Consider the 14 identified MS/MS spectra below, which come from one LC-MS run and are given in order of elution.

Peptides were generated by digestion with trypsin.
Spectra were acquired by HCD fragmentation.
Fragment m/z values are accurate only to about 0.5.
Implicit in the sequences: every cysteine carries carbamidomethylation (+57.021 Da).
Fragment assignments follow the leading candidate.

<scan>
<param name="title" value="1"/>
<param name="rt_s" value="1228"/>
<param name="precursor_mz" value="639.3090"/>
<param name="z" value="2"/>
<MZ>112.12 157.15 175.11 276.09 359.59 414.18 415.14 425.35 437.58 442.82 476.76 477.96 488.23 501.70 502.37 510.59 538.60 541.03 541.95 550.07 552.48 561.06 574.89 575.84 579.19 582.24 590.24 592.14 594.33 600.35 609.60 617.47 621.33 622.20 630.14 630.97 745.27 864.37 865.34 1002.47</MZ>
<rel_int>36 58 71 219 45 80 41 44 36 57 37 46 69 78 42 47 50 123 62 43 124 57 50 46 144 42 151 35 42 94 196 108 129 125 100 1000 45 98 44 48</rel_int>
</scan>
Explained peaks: y_1+ +R = 175.11; y_2+ +T = 276.09; y_7+ = 864.37; b_3+ +RQE = 414.18; b_6+ +HGH = 745.27; b_8+ +QE = 1002.47; b_8++ = 501.70; y_1-H2O+ = 157.15; y_8-H2O++ = 488.23; b_5-H2O+ = 590.24; b_9++ or y_9-H2O++ = 552.48; prec-H2O++ = 630.14; y_7+ 13C = 865.34
Peptide matches:
  RQEHGHQETR: 0.98

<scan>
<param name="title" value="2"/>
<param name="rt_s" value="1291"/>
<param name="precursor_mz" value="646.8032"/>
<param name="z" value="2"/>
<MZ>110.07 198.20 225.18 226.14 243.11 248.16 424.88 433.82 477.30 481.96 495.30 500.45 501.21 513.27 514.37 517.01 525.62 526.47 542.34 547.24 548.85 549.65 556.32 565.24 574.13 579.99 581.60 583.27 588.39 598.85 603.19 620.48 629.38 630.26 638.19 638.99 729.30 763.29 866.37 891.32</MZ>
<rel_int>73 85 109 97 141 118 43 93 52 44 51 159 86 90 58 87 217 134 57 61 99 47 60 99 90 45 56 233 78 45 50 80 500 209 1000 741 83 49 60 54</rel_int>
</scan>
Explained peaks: y_2+ +TK = 248.16; y_4+ +QH = 513.27; y_6+ +TD = 729.30; y_7+ +H = 866.37; y_7++ = 433.82; y_8++ +S = 477.30; y_9++ +P = 525.62; b_2+ +QN = 243.11; y_4-H2O+ = 495.30; y_7-H2O++ = 424.88; b_2-H2O+ = 225.18; b_5-NH3+ = 547.24; b_7-NH3+ = 763.29; b_8-NH3+ = 891.32; prec-H2O++ = 638.19; immonium H = 110.07
Peptide matches:
  QNPSHTDQHTK: 0.99

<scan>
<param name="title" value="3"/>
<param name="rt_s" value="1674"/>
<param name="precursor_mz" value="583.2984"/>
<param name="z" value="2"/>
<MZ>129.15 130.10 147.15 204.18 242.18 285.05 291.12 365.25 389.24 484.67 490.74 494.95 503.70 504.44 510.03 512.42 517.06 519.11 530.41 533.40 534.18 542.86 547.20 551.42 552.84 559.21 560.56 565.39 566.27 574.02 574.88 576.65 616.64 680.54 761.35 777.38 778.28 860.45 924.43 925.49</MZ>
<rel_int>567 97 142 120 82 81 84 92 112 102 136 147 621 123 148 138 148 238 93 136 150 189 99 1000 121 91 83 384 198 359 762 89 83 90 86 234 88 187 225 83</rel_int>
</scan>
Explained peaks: y_1+ +K = 147.15; y_2+ +G = 204.18; y_3+ +S = 291.12; y_5+ +EN = 534.18; y_8+ +SGV = 777.38; y_9+ +M(ox) = 924.43; b_2+ +KL = 242.18; b_3+ +M(ox) = 389.24; b_5+ +SG = 533.40; b_7+ +VE = 761.35; y_1-H2O+ = 129.15; prec-H2O++ = 574.02; y_8+ 13C = 778.28; y_9+ 13C = 925.49
Peptide matches:
  KLM(ox)SGVENSGK: 0.99

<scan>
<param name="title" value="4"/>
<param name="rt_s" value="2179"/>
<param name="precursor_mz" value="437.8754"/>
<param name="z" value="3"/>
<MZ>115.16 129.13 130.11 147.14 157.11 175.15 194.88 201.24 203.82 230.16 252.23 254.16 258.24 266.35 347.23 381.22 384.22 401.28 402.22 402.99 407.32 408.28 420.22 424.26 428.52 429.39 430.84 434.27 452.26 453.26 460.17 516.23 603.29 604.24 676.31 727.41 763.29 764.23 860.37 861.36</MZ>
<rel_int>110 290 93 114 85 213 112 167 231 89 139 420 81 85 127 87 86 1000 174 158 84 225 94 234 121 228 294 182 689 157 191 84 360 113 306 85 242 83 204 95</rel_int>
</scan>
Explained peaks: y_1+ +R = 175.15; y_3+ +PE = 401.28; y_3++ = 201.24; y_4+ +D = 516.23; y_5+ +S = 603.29; y_6+ +C = 763.29; y_7+ +P = 860.37; y_7++ = 430.84; b_2+ +RP = 254.16; b_4+ +PT = 452.26; y_1-H2O+ = 157.11; y_3-NH3+ = 384.22; b_4-H2O+ = 434.27; b_5-H2O++ = 266.35; a_1+ = 129.13; a_4+ = 424.26; y_3+ 13C = 402.22; b_4+ 13C = 453.26; y_5+ 13C = 604.24; y_6+ 13C = 764.23; y_7+ 13C = 861.36
Peptide matches:
  RPPTPCSDPER: 0.99

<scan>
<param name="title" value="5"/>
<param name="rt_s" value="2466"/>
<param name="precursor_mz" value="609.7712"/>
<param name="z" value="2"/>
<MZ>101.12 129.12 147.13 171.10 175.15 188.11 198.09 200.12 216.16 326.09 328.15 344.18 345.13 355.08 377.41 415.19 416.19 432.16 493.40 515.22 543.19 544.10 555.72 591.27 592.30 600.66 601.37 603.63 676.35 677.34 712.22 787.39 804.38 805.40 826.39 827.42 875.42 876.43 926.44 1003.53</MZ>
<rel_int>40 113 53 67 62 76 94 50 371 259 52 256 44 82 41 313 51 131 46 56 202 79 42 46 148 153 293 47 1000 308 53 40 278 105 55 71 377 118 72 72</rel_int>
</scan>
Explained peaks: y_1+ +R = 175.15; y_3+ +EQ = 432.16; y_5+ +DE = 676.35; y_6+ +Q = 804.38; b_3+ +EER = 415.19; b_4+ +Q = 543.19; a_4+ = 515.22; prec-H2O++ = 600.66; b_3+ 13C = 416.19; b_4+ 13C = 544.10; y_5+ 13C = 677.34; y_6+ 13C = 805.40
Peptide matches:
  EERQDEEQR: 0.85
  something else: 0.15

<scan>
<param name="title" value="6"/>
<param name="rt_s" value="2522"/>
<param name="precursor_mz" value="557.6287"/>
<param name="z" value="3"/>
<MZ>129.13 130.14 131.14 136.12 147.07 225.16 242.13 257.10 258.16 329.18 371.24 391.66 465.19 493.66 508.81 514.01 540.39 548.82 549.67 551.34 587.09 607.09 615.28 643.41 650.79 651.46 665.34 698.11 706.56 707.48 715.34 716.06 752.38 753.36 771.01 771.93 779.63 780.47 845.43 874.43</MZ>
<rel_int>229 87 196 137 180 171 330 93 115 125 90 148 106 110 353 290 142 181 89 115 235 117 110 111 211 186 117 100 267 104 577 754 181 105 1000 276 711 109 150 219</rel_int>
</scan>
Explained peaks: y_1+ +K = 147.07; y_7+ = 845.43; y_9++ +QK = 551.34; y_10++ +Q = 615.28; y_11++ +A = 650.79; y_12++ +E = 715.34; y_13++ +Q = 779.63; b_2+ +IQ = 242.13; b_3+ +E = 371.24; y_2-H2O+ = 257.10
Peptide matches:
  IQEAQQKEEAQLQK: 0.99

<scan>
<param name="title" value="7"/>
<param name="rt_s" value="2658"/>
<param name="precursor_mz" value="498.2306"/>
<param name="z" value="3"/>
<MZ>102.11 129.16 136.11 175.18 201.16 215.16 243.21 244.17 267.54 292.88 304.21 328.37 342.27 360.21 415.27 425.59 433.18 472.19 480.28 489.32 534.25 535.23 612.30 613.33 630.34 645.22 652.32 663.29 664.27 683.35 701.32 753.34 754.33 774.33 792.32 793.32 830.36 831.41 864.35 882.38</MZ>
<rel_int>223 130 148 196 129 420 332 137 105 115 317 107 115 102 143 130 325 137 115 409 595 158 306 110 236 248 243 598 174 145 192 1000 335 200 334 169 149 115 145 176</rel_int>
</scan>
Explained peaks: y_1+ +R = 175.18; y_2+ +E = 304.21; y_3+ +E = 433.18; y_4+ +T = 534.25; y_5+ +E = 663.29; y_6+ +E = 792.32; b_4+ = 472.19; b_6+ +GT = 630.34; b_7+ +A = 701.32; b_8+ +E = 830.36; b_9++ +E = 480.28; y_5-H2O+ = 645.22; y_6-H2O+ = 774.33; b_6-H2O+ = 612.30; b_7-H2O+ = 683.35; b_7-H2O++ = 342.27; y_4+ 13C = 535.23; b_6-H2O+ 13C = 613.33; y_5+ 13C = 664.27; y_6+ 13C = 793.32
Peptide matches:
  DKIDGTAEETEER: 0.99

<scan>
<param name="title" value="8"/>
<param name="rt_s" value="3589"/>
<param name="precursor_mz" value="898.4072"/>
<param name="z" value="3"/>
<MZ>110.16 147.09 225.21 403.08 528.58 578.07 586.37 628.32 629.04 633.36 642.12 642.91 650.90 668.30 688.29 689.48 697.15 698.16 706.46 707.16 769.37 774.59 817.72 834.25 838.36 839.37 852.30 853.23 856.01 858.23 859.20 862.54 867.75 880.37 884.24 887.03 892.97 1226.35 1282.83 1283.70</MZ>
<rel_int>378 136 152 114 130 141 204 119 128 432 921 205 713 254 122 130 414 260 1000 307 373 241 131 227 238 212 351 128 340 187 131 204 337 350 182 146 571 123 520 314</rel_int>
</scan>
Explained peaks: y_3+ +VER = 403.08; y_6+ +AHG = 668.30; y_7+ +T = 769.37; y_8+ +D = 884.24; y_12++ = 642.12; y_14++ +HQ = 774.59; y_16++ +VS = 867.75; y_23+++ = 856.01; y_12+ or y_23++ = 1282.83; immonium H = 110.16
Peptide matches:
  KPECGSWDVSHQPETADTAHGVER: 0.90

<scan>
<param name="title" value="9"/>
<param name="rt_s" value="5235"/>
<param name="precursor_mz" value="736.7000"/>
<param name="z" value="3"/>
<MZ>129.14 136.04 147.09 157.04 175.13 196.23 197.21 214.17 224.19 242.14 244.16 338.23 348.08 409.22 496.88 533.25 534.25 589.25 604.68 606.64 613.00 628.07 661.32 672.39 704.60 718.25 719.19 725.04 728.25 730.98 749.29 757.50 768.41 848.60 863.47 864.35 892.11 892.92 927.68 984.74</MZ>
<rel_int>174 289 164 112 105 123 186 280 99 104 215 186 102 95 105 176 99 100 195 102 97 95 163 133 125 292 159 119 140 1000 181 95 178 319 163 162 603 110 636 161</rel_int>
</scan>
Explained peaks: y_1+ +R = 175.13; y_5+ = 533.25; y_7+ +SE = 749.29; y_9++ +KD = 496.88; y_11++ +SE = 604.68; y_12++ +L = 661.32; y_13++ +L = 718.25; y_14++ +T = 768.41; y_15++ +C = 848.60; y_16++ +S = 892.11; y_17++ +A = 927.68; b_2+ +QI = 242.14; y_1-H2O+ = 157.04; b_3-NH3+ = 338.23; b_4-NH3+ = 409.22; a_2+ = 214.17
Peptide matches:
  QILASCTLLSEKDSESSSPR: 0.99

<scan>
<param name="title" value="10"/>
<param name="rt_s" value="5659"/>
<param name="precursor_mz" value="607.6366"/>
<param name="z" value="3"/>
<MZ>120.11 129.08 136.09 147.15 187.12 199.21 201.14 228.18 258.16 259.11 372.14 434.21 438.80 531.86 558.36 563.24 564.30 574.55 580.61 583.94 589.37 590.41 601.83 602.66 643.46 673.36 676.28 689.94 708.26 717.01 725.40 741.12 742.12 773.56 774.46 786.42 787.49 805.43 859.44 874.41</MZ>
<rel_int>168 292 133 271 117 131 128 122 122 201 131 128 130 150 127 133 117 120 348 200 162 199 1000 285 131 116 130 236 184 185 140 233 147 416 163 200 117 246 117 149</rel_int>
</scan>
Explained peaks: y_1+ +K = 147.15; y_4+ +ASE = 434.21; y_5+ +E = 563.24; y_6+ +I = 676.28; y_7+ +E = 805.43; y_9++ +KE = 531.86; y_12++ +EQL = 717.01; y_1-H2O+ = 129.08; b_3-NH3+ = 372.14; b_2-H2O+ or y_2-H2O+ = 258.16; b_2-NH3+ or y_2-NH3+ = 259.11; y_13++ or b_13++ = 773.56; prec-H2O+++ = 601.83
Peptide matches:
  QM(ox)LEQLKEEIEASEK: 0.99

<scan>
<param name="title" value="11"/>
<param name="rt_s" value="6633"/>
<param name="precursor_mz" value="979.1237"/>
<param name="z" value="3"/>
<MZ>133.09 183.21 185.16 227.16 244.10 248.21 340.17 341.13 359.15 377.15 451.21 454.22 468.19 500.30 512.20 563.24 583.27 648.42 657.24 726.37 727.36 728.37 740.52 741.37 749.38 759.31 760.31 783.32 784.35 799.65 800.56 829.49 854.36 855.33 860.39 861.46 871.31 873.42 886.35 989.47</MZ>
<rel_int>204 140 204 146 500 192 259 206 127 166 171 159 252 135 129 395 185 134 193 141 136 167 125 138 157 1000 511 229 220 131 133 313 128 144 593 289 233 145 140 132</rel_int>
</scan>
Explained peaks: y_2+ +TK = 248.21; y_3+ +E = 377.15; y_5+ +GE = 563.24; y_7+ +PV = 759.31; y_8+ +T = 860.39; y_9+ +E = 989.47; b_2+ +DQ = 244.10; b_4+ +PL = 454.22; b_5+ +E = 583.27; b_13++ = 728.37; b_15++ +TT = 829.49; y_3-H2O+ = 359.15; y_7+ 13C = 760.31; y_8+ 13C = 861.46
Peptide matches:
  DQPLEQSNSDVEITTTTSETPVGEETK: 0.90

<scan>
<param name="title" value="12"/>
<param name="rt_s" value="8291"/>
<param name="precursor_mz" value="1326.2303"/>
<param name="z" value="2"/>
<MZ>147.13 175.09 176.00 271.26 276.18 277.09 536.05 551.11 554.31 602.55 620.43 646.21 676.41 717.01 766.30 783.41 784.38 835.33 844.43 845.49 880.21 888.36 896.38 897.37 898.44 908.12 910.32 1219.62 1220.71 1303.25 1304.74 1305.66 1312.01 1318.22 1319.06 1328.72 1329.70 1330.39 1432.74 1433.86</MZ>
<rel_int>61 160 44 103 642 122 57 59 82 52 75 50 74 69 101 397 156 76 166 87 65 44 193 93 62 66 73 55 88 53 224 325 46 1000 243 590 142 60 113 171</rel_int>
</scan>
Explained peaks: y_1+ +R = 175.09; y_2+ +T = 276.18; y_6+ = 646.21; y_8+ +PT = 844.43; y_14+ = 1432.74; y_14++ = 717.01; b_2+ +RN = 271.26; b_7+ = 783.41; b_8+ +L = 896.38; b_11+ +PLL = 1219.62; y_12-H2O+ = 1220.71; b_7-NH3+ = 766.30; b_7+ 13C = 784.38; y_8+ 13C = 845.49; b_8+ 13C = 897.37
Peptide matches:
  RNPNATELPLLPPPPSLPTIGAETR: 0.90

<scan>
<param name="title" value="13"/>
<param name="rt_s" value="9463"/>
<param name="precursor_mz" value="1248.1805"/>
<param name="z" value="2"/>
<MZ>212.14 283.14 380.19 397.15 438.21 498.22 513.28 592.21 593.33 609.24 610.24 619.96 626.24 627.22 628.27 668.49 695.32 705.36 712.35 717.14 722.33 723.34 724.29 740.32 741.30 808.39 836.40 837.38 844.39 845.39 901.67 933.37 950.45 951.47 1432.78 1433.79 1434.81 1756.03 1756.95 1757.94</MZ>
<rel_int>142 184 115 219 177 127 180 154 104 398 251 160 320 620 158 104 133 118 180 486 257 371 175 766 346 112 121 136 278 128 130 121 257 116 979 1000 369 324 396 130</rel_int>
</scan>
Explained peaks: y_8+ = 844.39; y_12++ = 619.96; y_13++ +P = 668.49; y_14+ +P = 1432.78; y_14++ = 717.14; y_17+ +PLL = 1756.03; b_2+ +NP = 212.14; b_4+ +NA = 397.15; b_5+ +T = 498.22; b_6+ +E = 627.22; b_7+ +L = 740.32; b_8+ +P = 837.38; b_9+ +L = 950.45; b_4-NH3+ = 380.19; b_6-H2O+ = 609.24; b_7-H2O+ = 722.33; b_7-NH3+ = 723.34; b_9-NH3+ = 933.37; b_14-H2O+ = 1433.79; a_7+ = 712.35; b_7-NH3+ 13C = 724.29; b_7+ 13C = 741.30; y_8+ 13C = 845.39; b_9+ 13C = 951.47; b_14-H2O+ 13C = 1434.81; y_17+ 13C = 1756.95
Peptide matches:
  NPNATELPLLPPPPSLPTIGAETR: 0.90

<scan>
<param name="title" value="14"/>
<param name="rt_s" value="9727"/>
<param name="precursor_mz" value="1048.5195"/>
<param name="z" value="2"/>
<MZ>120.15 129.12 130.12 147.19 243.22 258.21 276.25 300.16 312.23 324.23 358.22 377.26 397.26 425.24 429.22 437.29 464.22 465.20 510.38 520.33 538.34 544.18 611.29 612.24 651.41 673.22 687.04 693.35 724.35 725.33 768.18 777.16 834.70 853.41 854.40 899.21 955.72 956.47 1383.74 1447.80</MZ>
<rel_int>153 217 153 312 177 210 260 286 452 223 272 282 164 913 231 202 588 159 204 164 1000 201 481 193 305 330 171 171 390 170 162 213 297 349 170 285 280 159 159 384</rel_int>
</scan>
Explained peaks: y_1+ +K = 147.19; y_2+ +E = 276.25; y_3+ +T = 377.26; y_4+ +S = 464.22; y_5+ +F = 611.29; y_6+ +L = 724.35; y_7+ +E = 853.41; y_13++ = 777.16; y_14++ +D = 834.70; y_15++ +E = 899.21; y_16++ +I = 955.72; b_3+ +ADI = 300.16; b_4+ +E = 429.22; b_5+ +D = 544.18; b_6+ +E = 673.22; b_12++ = 687.04; y_1-H2O+ = 129.12; y_2-H2O+ = 258.21; immonium F = 120.15; y_4+ 13C = 465.20; y_5+ 13C = 612.24; y_6+ 13C = 725.33; y_7+ 13C = 854.40
Peptide matches:
  ADIEDELDKTIELFSTEK: 0.99